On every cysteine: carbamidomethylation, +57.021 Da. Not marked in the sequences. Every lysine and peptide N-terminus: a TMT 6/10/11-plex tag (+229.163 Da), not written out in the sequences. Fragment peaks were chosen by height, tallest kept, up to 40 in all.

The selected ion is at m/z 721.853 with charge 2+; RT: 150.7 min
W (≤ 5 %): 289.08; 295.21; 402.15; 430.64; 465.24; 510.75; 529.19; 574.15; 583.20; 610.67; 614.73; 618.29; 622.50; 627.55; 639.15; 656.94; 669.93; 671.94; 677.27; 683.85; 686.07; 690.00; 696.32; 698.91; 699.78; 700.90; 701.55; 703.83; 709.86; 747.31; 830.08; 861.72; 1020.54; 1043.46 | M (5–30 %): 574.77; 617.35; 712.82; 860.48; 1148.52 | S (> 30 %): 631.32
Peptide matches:
1. GTTEEICQIY, 90%
Modified residues: only the fixed ones
Elemental formula: C59[13C]4H100N13[15N]O22S
Monoisotopic mass: 1441.6962 Da
Bond coverage: 4 of 9
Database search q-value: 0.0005
Observed mass: 1441.691 Da
Peptide ends: one end was not made by the enzyme
Order taken from the database: G1-E5, I9-Y10
Annotation: {"583.20": "y4", "747.31": "b5", "860.48": "b6", "1020.54": "b7", "1148.52": "b8", "712.82": "prec-18^2"}

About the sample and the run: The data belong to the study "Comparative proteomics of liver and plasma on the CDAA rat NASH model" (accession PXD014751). Sample from Rattus norvegicus. Recorded for this sample: strain: Han Wistar (RjHan:WI); time: 12 weeks on diet; diet: CDAA and CSAA animals mixed in one TMT plex. The protease used was trypsin. The mass spectrometer used was Orbitrap Fusion Lumos, with CID as the fragmentation method. Fragment tolerance: 0.5 m/z.